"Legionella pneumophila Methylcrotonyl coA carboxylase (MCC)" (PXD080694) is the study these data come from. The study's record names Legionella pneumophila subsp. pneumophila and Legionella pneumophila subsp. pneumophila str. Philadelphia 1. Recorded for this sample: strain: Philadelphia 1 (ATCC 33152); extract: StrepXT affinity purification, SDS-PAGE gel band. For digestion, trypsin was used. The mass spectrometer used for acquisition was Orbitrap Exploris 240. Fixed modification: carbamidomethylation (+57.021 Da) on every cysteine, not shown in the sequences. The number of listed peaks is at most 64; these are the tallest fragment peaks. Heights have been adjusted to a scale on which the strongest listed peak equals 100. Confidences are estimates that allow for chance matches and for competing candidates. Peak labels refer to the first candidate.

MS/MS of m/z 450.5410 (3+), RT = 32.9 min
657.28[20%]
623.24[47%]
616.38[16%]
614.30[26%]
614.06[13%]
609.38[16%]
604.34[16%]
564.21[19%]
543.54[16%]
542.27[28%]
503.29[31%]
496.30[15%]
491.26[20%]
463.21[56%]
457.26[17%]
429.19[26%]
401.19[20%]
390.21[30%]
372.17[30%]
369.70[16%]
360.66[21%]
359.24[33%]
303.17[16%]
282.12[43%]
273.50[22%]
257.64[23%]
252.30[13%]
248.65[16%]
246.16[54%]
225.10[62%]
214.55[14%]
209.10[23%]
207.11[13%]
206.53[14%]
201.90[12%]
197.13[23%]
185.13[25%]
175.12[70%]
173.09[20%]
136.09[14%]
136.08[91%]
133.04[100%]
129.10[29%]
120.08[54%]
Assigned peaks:
ion	m/z
y1	175.12
y3	463.21
y4	623.24
b2	225.10
b3	372.17
b5	614.30
imm. F	120.08
imm. C(cam)	133.04
Rank 1: SHFIELCCQR, 99%
Modifications: only the fixed ones; Mass error: -0.3 ppm; Backbone bonds with an ion: 6 of 9; From protein: Propionyl CoA carboxylase beta subunit (lpg1827, Q5ZUH1); Residues: 357-366; Organism: Legionella pneumophila; Precursor neutral mass: 1348.601 Da; Specificity: one end was not made by the enzyme